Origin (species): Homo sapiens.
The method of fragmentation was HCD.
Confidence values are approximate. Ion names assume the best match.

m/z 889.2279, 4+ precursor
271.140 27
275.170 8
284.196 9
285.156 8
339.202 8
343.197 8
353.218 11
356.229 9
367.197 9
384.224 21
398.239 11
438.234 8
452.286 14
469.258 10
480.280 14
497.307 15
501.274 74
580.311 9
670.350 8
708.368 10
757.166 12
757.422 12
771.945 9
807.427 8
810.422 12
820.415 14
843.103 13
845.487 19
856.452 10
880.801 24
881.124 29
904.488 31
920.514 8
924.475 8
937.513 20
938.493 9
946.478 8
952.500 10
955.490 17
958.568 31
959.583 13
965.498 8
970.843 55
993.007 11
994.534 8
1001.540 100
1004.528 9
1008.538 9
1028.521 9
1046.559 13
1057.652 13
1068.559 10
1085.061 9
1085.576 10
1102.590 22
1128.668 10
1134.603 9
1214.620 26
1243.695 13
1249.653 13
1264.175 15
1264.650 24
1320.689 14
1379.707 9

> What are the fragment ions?
275.170: y2 +QK, 438.234: y3 +Y, 580.311: y5 +AA, 708.368: y6 +Q, 807.427: y7 +V, 904.488: y8 +P, 1001.540: y9 +P, 501.274: y9(2+), 1102.590: y10 +T, 1249.653: y11 +F, 924.475: y16(2+), 993.007: y17(2+) +H, 1028.521: y18(2+) +A, 1085.061: y19(2+) +L, 1134.603: y20(2+) +V, 1214.620: y21(2+) +C[Carbamidomethyl], 843.103: y22(3+) +V, 1320.689: y23(2+) +L, 880.801: y23(3+), 970.843: y26(3+) +GNV, 1008.538: y27(3+) +L, 1085.576: y10-17, 271.140: int(GNV), 284.196: int(LLG), 285.156: int(LGN), 384.224: int(LGNV), 398.239: int(LLGN)

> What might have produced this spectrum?
NFRLLGNVLVC[Carbamidomethyl]VLAHHFGKEFTPPVQAAYQK
Certainty: confident

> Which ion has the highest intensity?
Identity of m/z 1001.540: y9 - the last 9 residues (PPVQAAYQK), charge 1+.

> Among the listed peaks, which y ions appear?
y2, y3, y5, y6, y7, y8, y9, y10, y11, y16, y17, y18, y19, y20, y21, y22, y23, y26 and y27.